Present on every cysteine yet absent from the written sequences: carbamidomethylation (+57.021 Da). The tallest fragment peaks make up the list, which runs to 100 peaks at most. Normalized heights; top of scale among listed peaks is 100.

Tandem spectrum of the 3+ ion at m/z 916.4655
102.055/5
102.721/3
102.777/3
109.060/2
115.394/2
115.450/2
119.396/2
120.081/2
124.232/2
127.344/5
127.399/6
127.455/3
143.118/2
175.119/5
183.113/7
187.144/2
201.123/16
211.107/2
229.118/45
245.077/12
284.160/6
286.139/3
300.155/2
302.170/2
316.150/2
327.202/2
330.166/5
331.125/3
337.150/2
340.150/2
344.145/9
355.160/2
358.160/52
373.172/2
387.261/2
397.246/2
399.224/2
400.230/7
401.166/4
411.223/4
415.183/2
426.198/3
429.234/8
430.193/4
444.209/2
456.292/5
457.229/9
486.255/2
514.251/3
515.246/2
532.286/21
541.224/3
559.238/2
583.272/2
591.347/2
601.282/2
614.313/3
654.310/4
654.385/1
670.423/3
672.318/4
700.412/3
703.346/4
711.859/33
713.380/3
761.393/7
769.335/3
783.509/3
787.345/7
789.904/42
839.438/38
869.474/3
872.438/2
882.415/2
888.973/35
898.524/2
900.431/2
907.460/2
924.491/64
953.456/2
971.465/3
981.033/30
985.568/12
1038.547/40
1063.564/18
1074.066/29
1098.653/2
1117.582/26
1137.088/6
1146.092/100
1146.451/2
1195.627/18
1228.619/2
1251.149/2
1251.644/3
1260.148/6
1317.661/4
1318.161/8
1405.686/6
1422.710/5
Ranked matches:
1) LDEVGSADIAVVGVPFDTGVSYRPGAR, 90%
Modified residues: none
Calculated mass: 2746.3926 Da
Precursor mass error: -6.5 ppm
Share of listed intensity explained: 86%
Cleavages seen: 17 of 26
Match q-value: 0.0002
Protein match: Agmatinase (speB, D6B1E5)
Organism: Streptomyces albidoflavus
Peak identities: 175.119 = y1+; 400.230 = y4+; 1063.564 = y10+; 532.286 = y10++; 1422.710 = y13+; 711.859 = y13++; 761.393 = y14++; 789.904 = y15++; 839.438 = y16++; 888.973 = y17++; 924.491 = y18++; 981.033 = y19++; 1038.547 = y20++; 1074.066 = y21++; 1117.582 = y22++; 1146.092 = y23++; 1195.627 = y24++; 1260.148 = y25++; 1317.661 = y26++; 229.118 = b2+; 358.160 = b3+; 457.229 = b4+; 514.251 = b5+; 601.282 = b6+; 672.318 = b7+; 787.345 = b8+; 900.431 = b9+; 971.465 = b10+; 1405.686 = y13-NH3+; 703.346 = y13-NH3++; 1137.088 = y23-H2O++; 1251.149 = y25-H2O++; 211.107 = b2-H2O+; 340.150 = b3-H2O+; 583.272 = b6-H2O+; 654.310 = b7-H2O+; 769.335 = b8-H2O+; 882.415 = b9-H2O+; 953.456 = b10-H2O+; 201.123 = a2+; 330.166 = a3+; 429.234 = a4+; 486.255 = a5+; 872.438 = a9+; 245.077 = internal DE; 286.139 = internal EVG; 300.155 = internal ADI; 327.202 = internal AVVG; 331.125 = internal GSAD; 344.145 = internal DEV; 373.172 = internal EVGS; 399.224 = internal DIAV; 401.166 = internal DEVG; 102.055 = Imm-E; 120.081 = Imm-F; 1251.644 = y25-H2O++ M+1; 1318.161 = y26++ M+1

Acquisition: The proteins underwent trypsin digestion. These are HCD spectra acquired on Orbitrap Exploris 480.